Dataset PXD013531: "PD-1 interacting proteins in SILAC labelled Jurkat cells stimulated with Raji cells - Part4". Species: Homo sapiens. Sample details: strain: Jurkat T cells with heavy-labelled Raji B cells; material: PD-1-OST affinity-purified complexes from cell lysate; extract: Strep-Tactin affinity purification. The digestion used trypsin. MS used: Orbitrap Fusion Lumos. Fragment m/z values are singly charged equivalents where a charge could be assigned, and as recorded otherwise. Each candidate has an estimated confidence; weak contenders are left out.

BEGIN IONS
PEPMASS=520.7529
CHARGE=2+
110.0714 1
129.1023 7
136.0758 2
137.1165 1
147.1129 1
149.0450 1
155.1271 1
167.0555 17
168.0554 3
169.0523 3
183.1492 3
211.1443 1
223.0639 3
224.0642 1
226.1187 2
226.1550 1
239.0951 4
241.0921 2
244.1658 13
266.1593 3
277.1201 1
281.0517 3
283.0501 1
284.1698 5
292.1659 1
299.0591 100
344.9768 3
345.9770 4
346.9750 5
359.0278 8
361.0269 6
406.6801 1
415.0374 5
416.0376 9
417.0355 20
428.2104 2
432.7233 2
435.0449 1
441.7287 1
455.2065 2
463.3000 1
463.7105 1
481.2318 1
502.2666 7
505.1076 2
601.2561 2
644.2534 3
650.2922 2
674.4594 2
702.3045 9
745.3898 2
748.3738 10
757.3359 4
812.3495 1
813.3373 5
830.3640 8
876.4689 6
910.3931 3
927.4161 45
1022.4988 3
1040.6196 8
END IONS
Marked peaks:
y1: 155.1271
y2: 284.1698
y5: 601.2561
y6: 702.3045
y7: 830.3640
y8: 927.4161
b2: 211.1443
b7: 757.3359
y1-H2O: 137.1165
y2-H2O: 266.1593
y7-H2O: 812.3495
y7-NH3: 813.3373
y7-H2O^2: 406.6801
y8-NH3: 910.3931
y8-H2O^2: 455.2065
a2: 183.1492
internal PQTSDD: 644.2534
Sequence: LPQTSDDEK(+8.01)
Confidence in the match: 0.99
PTMs: a heavy SILAC label on K9 | Molecular formula: C36[13C]6H69N9[15N]2O19 | Theoretical neutral mass: 1039.4913 Da | Matched intensity: 26% | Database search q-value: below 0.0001